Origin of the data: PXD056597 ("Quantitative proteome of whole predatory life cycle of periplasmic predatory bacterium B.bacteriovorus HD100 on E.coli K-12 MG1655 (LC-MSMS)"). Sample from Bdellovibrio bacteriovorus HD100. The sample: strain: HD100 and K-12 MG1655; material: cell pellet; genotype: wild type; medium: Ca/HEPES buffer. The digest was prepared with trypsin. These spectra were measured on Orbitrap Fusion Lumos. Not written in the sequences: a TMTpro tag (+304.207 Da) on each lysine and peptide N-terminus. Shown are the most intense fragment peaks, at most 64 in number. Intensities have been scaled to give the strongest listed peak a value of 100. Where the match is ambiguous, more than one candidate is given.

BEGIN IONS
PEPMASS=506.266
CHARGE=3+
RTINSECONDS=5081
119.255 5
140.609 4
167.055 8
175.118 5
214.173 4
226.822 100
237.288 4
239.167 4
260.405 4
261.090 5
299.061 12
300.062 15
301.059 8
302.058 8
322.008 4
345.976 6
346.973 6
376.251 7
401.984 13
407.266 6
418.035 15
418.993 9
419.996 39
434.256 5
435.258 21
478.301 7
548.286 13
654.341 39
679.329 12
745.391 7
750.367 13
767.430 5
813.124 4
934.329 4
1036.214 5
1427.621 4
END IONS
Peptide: AYDLAMEMIR - near certain, 99%
Elemental formula: C60[13C]7H110N14[15N]2O19S2
Calculated monoisotopic mass: 1515.7750 Da
Explained intensity: 22%
Cleavages seen: 6 of 9
Precursor neutral mass: 1515.776 Da
Residues whose order the peaks leave open: Y2-D3, E7-I9
Marked peaks:
* 175.12 = y_1
* 376.25 = b_1
* 548.29 = y_4
* 654.34 = b_3
* 679.33 = y_5
* 750.37 = y_6
* 767.43 = b_4